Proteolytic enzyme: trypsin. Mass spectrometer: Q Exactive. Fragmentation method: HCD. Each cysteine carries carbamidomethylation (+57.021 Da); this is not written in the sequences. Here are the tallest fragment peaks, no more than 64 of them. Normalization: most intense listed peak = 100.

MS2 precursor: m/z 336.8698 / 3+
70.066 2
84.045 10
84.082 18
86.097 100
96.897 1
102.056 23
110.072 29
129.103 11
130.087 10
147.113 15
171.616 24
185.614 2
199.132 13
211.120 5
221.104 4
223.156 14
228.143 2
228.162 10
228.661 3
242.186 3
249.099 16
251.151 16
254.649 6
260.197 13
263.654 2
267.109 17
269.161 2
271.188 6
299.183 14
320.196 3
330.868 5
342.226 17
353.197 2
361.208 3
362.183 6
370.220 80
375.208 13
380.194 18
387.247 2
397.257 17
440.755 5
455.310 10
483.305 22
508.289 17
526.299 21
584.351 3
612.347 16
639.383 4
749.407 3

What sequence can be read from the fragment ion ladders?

The 3+ precursor at m/z 336.8698 corresponds to a neutral mass of 1007.588 Da.

y ladder as read from the C-terminus, with water plus a proton (19.018) as the base:
y1 147.113: +128.095 = K
y2 260.197: +113.084 = L/I
y3 397.257: +137.060 = H
y4 526.299: +129.042 = E
y5 639.383: +113.084 = L/I
What is left from the last y ion to MH+: 369.21 = a stretch of undetermined residues

b ions, from the N-terminus, starting at a proton (1.007):
b2 228.143: +227.136 = perhaps A + R, or L/I + N, or Q + V (order unknown)
b3 299.183: +71.040 = A
b4 370.220: +71.037 = A
b5 483.305: +113.085 = L/I
b6 612.347: +129.042 = E
b7 749.407: +137.060 = H
MH+ - H2O - last b ion: 241.18 = perhaps K + L/I (order unknown)

Sequence with mass gaps: <gap 227.136>AALEHLK. Read L as L or I.

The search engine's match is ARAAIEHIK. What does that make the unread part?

227.136 = AR (calculated 227.138)
Its calculated mass is 1007.588 Da, and the precursor gives 1007.588.

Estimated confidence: 0.99
Fragment annotation: 84.045 -> imm E-H2O, 84.082 -> imm K-NH3, 86.097 -> imm L/I, 102.056 -> imm E, 110.072 -> imm H, 129.103 -> y1-H2O, 130.087 -> y1-NH3, 147.113 -> y1, 185.614 -> b4++, 199.132 -> y3++, 211.120 -> b2-NH3, 223.156 -> internal HI-CO, 228.143 -> b2, 242.186 -> y2-H2O, 249.099 -> internal EH-H2O, 251.151 -> internal HI, 254.649 -> y4-H2O++, 260.197 -> y2, 263.654 -> y4++, 267.109 -> internal EH, 271.188 -> a3, 299.183 -> b3, 320.196 -> y5++, 330.868 -> precursor-H2O+++, 342.226 -> a4, 353.197 -> b4-NH3, 362.183 -> internal IEH-H2O, 370.220 -> b4, 375.208 -> b7++, 380.194 -> internal IEH, 397.257 -> y3, 455.310 -> a5, 483.305 -> b5, 508.289 -> y4-H2O, 526.299 -> y4, 584.351 -> a6, 612.347 -> b6, 639.383 -> y5, 749.407 -> b7